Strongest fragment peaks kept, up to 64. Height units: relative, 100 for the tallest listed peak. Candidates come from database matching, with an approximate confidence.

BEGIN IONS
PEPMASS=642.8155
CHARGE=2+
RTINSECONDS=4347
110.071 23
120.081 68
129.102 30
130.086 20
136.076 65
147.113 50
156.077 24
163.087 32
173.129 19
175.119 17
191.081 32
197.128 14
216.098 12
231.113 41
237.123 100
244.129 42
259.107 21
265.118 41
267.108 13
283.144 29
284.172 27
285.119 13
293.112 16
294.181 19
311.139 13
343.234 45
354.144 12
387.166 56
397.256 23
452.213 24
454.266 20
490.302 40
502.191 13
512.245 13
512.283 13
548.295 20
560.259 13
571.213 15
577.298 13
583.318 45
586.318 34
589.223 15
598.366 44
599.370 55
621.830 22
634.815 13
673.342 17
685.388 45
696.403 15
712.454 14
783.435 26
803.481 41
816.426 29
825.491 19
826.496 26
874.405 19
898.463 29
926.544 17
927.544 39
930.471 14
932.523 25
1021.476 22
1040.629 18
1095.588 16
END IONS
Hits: {"[-17.0265]-QFQDSIADLHK": "99%"}
Chemical formula: C57H85N15O19; Monoisotopic mass: 1283.6146 Da; Precursor mass error: +1.4 ppm; Intensity explained: 30%; Cleavages seen: 9 of 10; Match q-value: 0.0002; Taxon: Phaffia rhodozyma; Observed mass: 1283.616 Da
Assigned peaks: 110.071 -> immonium H, 120.081 -> immonium F, 129.102 -> y1-18, 130.086 -> y1-17, 147.113 -> y1, 231.113 -> a2, 259.107 -> b2, 284.172 -> y2, 387.166 -> b3, 397.256 -> y3, 502.191 -> b4, 512.283 -> y4, 571.213 -> b5-18, 583.318 -> y5, 589.223 -> b5, 696.403 -> y6, 783.435 -> y7, 898.463 -> y8
Apparently also in the isolation window: SGVLTNLPVVQR (2+), giving 175.119 -> y1, 244.129 -> b3, 598.366 -> y5, 685.388 -> b7, 825.491 -> y7, 926.544 -> y8

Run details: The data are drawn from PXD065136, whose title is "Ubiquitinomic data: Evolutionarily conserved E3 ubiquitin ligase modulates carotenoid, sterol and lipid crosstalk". The sample analysed here came from Phaffia rhodozyma. The sample: strain: CBS 6938; material: cells; time: 12 h culture; extract: K-ε-GG ubiquitin remnant peptide enrichment. The protein sample was treated with trypsin for digestion. The peptide ions were fragmented by HCD; the mass spectrometer was Q Exactive HF-X.